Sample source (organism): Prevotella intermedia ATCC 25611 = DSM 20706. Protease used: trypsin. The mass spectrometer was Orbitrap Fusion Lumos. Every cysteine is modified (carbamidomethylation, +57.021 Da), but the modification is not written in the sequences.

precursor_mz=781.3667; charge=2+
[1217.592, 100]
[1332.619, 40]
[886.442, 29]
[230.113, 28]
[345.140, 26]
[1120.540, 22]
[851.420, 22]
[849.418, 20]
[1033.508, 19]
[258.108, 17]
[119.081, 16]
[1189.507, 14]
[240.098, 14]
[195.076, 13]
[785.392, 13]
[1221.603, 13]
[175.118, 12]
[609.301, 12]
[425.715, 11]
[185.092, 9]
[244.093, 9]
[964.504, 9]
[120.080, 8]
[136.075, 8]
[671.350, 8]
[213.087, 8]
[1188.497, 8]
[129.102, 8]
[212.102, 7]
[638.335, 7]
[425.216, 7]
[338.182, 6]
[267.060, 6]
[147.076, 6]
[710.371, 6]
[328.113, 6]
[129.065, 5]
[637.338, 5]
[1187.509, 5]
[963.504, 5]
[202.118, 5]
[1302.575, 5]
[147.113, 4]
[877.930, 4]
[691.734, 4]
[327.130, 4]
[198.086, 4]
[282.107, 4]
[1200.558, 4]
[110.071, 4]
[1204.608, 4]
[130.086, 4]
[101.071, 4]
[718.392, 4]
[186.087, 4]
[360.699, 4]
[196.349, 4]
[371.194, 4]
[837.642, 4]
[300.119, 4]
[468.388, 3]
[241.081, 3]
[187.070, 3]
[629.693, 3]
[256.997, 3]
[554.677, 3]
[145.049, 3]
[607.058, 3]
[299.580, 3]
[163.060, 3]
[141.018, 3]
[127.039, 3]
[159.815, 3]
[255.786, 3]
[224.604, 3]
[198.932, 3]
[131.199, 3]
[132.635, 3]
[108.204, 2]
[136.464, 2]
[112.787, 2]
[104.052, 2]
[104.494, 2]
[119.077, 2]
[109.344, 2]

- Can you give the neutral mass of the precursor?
  M = (m/z − 1.00728) × 2 = 1560.719 Da.

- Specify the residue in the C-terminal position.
  R (arginine).

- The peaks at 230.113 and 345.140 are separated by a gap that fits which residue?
  The spacing of 115.027 matches aspartate (D), whose residue mass is 115.027.

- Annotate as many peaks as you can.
  Q immonium 101.071; F immonium 120.080; Y immonium 136.075; y1 175.118; internal PS 185.092; a2 202.118; b2-H2O 212.102; b2-NH3 213.087; b2 230.113; internal QD 244.093; internal DPS-H2O 282.107; internal DPS 300.119; b3-H2O 327.130; b3-NH3 328.113; y2 338.182; b3 345.140; y10++ 609.301; y5 671.350; y6 785.392; y7 886.442; y8 1033.508; y9 1120.540; y10-NH3 1200.558; y10 1217.592; y11 1332.619

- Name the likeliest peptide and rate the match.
  TQDPSFTNGYIYR, probability 0.99

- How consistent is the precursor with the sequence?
  A theoretical m/z of 781.3677 puts the error at -1.3 ppm.

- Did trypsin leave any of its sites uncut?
  No missed sites.